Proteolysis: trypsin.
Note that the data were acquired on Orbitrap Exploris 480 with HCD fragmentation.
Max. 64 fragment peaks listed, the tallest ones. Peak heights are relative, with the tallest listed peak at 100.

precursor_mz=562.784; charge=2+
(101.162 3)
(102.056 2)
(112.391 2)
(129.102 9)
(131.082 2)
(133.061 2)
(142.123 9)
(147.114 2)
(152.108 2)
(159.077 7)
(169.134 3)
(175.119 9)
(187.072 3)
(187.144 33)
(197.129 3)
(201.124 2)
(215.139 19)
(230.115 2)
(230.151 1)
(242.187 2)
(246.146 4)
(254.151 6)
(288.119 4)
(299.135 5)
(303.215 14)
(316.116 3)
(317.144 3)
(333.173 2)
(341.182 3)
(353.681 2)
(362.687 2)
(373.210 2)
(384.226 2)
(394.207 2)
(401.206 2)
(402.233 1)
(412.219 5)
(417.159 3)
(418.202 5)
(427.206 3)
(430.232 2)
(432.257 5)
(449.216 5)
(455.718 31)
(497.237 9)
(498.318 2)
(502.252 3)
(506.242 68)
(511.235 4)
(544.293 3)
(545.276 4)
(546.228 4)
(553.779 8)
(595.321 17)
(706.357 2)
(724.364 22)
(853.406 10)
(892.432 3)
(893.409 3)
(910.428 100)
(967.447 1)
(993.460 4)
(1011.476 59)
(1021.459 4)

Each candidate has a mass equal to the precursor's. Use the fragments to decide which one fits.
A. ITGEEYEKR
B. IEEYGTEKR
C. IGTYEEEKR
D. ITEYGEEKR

Answer A: ITGEEYEKR.

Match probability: 99%
Peak assignments:
imm. E: 102.056
int. TG-CO: 131.082
int. TG: 159.077
y1: 175.119
int. GE: 187.072
a2: 187.144
b2-H2O: 197.129
b2: 215.139
b3-H2O: 254.151
int. TGE: 288.119
y2: 303.215
int. GEE: 316.116
y5-H2O²⁺: 353.681
y5²⁺: 362.687
a4: 373.210
b4: 401.206
y6-H2O²⁺: 418.202
y6²⁺: 427.206
y3: 432.257
y7²⁺: 455.718
y8-H2O²⁺: 497.237
y8²⁺: 506.242
prec-H2O²⁺: 553.779
y4: 595.321
y5-H2O: 706.357
y5: 724.364
y6: 853.406
y7-NH3: 893.409
y7: 910.428
y8-H2O: 993.460
y8: 1011.476